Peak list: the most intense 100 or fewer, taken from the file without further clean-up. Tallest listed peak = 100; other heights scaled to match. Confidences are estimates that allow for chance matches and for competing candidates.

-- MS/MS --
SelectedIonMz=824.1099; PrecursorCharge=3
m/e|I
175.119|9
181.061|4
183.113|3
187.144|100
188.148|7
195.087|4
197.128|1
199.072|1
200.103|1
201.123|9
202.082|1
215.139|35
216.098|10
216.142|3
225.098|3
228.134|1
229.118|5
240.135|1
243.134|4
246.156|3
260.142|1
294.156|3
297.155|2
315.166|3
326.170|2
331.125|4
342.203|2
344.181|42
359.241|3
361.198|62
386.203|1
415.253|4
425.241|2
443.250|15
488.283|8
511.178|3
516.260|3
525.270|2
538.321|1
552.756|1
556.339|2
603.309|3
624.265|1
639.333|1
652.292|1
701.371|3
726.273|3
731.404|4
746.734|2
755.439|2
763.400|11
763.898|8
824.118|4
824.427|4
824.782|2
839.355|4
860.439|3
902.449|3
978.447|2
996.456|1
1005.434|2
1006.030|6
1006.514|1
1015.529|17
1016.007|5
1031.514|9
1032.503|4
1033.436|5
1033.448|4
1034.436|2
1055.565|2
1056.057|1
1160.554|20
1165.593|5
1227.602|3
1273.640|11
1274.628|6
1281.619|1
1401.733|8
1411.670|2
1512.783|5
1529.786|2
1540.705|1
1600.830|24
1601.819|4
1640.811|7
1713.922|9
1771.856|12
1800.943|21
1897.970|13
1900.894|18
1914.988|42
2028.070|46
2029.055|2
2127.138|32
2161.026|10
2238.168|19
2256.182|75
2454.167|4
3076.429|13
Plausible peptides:
#1 TIEVLNSIAQKIEGNEKDELAR	near certain
Modifications: none | Formula: C105H180N30O38 | Monoisotopic mass: 2469.3075 Da | Backbone bonds with an ion: 19 of 21 | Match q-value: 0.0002 | From protein: Archaeal thermosome (thsA, A0A060HVX6) | Position in protein: 139-160 | Taxon: Nitrososphaera viennensis | Measured neutral mass: 2469.308 Da | Order taken from the database: T1-I2, G14-N15
Identified fragments:
175.119,y1
183.113,internal SI-H2O
187.144,a2
188.148,a2 M+1
197.128,b2-H2O
200.103,internal AQ
201.123,internal SI
202.082,internal NS
215.139,b2
216.142,b2 M+1
228.134,internal LN
229.118,internal EV
243.134,internal IE
246.156,y2
297.155,internal LNS-H2O
315.166,internal LNS
326.170,b3-H2O
342.203,internal IEV
344.181,b3
359.241,y3
386.203,internal NSIA
415.253,a4
425.241,b4-H2O
443.250,b4
488.283,y4
516.260,y9^2+
538.321,b5-H2O
556.339,b5
603.309,y5
701.371,y12^2+
731.404,y6
860.439,y7
1006.030,y18-NH3^2+
1031.514,y9
1055.565,y19-NH3^2+
1160.554,y10
1273.640,y11
1401.733,y12
1529.786,y13
1600.830,y14
1713.922,y15
1800.943,y16
1897.970,y17-NH3
1914.988,y17
2028.070,y18
2127.138,y19
2238.168,y20-H2O
2256.182,y20

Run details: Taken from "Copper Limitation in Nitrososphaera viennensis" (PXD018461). The sample analysed here came from Nitrososphaera viennensis EN76. The sample: strain: EN76; material: cells; treatment: copper limitation (TETA chelator); time: 13 days; extract: TRIzol protein extract. Enzyme: trypsin. Run on Q Exactive Plus. Processing: isotope clusters collapsed and converted to charge 1; other peaks left as measured.